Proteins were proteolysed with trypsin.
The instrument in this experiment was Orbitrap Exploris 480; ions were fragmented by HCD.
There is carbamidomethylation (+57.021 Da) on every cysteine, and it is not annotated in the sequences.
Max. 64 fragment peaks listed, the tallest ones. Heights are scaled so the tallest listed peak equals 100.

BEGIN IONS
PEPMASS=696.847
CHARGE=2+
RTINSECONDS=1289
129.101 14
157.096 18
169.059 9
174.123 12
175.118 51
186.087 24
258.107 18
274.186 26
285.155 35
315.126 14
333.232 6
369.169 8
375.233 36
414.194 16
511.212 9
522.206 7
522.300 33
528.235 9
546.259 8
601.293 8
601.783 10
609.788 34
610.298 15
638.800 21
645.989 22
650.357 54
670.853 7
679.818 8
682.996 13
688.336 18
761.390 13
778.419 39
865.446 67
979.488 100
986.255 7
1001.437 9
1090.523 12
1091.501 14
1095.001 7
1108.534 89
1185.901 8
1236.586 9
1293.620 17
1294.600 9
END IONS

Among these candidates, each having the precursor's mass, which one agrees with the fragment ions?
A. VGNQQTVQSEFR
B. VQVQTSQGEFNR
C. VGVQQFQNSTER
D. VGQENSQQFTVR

(D)

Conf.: very high, 99%
Peak identities: {"979.488": "y8+", "1108.534": "y9+", "865.446": "y7+", "650.357": "y5+", "175.118": "y1+", "778.419": "y6+", "375.233": "y3+", "285.155": "b3+", "609.788": "y10-H2O++", "522.300": "y4+", "274.186": "y2+", "186.087": "internal GQ", "638.800": "y11-NH3++", "688.336": "prec-NH3++", "157.096": "b2+", "258.107": "internal QE", "1293.620": "y11+", "414.194": "b4+", "315.126": "internal GQE", "1091.501": "y9-NH3+", "129.101": "a2+", "761.390": "y6-NH3+", "1090.523": "y9-H2O+", "528.235": "b5+", "511.212": "b5-NH3+", "1001.437": "b9-NH3+", "1236.586": "y10+", "546.259": "y9-NH3++"}